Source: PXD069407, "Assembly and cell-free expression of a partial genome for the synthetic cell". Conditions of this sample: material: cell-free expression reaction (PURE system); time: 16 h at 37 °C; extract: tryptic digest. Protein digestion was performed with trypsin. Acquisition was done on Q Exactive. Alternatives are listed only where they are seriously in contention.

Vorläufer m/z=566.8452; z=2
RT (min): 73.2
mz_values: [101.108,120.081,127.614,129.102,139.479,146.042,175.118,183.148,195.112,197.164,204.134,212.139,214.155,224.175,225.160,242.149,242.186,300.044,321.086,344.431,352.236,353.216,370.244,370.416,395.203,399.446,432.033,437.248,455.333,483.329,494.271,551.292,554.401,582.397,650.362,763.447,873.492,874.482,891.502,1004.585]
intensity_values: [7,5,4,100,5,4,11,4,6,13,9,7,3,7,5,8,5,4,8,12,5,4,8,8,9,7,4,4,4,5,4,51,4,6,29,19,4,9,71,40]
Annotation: y(1) 175.118; y(3) 395.203; y(4) 494.271; y(5) 551.292; y(6) 650.362; y(7) 763.447; y(8) 891.502; y(9) 1004.585; b(2) 242.186; b(3) 370.244; b(4) 483.329; b(5) 582.397; y(8)-17 874.482; b(2)-18 224.175; b(2)-17 225.160; b(3)-18 352.236; b(3)-17 353.216; a(1) 101.108; a(4) 455.333; a(5) 554.401; internal LQ-28 214.155; internal LQ 242.149
Match: KLQLVGVGYR, confident
Modifications: none
Matched intensity: 60%
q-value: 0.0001
Residues whose order the peaks leave open: G8-Y9